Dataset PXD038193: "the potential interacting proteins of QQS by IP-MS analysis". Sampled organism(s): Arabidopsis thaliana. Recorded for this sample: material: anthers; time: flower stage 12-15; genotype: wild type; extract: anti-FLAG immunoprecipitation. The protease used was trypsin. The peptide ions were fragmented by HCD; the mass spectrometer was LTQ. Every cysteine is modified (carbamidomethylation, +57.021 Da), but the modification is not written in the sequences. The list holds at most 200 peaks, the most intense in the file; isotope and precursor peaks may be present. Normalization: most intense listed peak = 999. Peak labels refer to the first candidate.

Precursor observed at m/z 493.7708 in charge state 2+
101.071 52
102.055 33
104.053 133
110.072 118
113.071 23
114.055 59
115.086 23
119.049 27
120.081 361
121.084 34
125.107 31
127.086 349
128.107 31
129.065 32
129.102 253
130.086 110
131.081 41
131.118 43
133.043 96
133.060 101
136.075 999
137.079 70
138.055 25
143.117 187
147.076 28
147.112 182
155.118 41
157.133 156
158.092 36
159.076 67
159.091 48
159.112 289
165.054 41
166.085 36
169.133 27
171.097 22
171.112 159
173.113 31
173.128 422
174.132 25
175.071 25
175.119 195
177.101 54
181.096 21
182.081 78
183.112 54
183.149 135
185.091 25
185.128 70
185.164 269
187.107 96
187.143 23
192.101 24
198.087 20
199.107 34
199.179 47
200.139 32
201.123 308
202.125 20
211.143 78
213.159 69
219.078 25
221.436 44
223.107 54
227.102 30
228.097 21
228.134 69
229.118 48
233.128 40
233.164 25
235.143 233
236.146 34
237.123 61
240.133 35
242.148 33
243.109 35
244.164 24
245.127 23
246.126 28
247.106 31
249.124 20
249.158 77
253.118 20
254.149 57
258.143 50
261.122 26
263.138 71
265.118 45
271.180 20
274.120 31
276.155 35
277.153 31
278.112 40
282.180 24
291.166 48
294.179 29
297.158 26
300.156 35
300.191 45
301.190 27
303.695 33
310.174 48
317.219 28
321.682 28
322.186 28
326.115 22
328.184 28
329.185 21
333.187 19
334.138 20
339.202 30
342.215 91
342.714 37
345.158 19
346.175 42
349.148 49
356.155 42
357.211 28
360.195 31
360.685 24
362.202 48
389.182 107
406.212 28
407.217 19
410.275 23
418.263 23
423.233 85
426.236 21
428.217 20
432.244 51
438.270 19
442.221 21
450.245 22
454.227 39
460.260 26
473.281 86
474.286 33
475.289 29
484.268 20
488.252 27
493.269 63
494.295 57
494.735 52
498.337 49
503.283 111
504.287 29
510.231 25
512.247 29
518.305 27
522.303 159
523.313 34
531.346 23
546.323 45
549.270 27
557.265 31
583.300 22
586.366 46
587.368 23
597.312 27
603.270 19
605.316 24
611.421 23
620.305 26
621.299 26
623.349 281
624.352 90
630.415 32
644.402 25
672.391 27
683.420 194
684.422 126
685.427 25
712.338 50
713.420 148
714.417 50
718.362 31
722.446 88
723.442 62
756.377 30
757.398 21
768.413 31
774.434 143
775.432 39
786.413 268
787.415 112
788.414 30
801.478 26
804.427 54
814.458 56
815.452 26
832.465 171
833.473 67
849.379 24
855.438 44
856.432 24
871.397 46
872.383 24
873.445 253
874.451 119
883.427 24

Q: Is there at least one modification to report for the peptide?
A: No modifications to list.

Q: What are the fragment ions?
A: imm(F) 120.08, imm(F) isotope 121.08, imm(Y) 136.08, imm(Y) isotope 137.08, y1-NH3 158.09, a2 173.13, a2 isotope 174.13, y1 175.12, b2-H2O 183.11, b2 201.12, b2 isotope 202.13, y2 322.19, b3-H2O 346.18, y3-NH3 406.21, y3 423.23, y7-H2O++ 428.22, y4 522.30, y5 623.35, y5 isotope 624.35, y6 786.41, y6 isotope 787.42, y6 2nd isotope 788.41, y7-H2O 855.44, y7 873.45, y7 isotope 874.45

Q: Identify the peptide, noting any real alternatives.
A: LSYTVTFR
Probability correct: 99%
Alternative assignments: nothing close